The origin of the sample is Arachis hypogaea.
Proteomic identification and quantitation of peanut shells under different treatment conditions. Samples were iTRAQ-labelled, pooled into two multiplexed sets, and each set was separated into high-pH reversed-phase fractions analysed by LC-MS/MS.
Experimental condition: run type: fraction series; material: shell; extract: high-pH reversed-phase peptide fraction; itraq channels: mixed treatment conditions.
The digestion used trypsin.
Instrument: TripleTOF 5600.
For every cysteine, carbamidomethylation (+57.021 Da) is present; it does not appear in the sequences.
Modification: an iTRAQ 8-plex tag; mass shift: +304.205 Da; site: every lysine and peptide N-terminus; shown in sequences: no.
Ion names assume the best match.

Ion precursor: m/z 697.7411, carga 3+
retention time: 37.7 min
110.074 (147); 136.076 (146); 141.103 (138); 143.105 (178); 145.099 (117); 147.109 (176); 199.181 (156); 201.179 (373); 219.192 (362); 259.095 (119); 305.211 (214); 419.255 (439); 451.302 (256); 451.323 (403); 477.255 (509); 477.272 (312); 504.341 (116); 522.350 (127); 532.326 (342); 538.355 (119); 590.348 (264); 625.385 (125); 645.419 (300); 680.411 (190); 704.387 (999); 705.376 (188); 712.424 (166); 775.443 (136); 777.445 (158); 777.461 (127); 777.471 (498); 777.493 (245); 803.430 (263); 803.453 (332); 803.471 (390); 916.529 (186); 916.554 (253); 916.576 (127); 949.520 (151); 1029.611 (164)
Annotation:
305.211 cleaved tag
451.323 y1
477.255 b2
504.341 y2-H2O
522.350 y2
590.348 b3
680.411 y4
704.387 b4
777.471 y5
803.453 b5
916.529 b6
949.520 y7
1029.611 b7
Candidates, best first:
  GDINVLLLGDPGTAK | 0.99
Formula: C79[13C]14H159N23[15N]2O28; Theoretical neutral mass: 2090.2197 Da; Matched intensity: 41%; Bond coverage: 11 of 14; Order taken from the database: G1-D2, G9-D10, G12-T13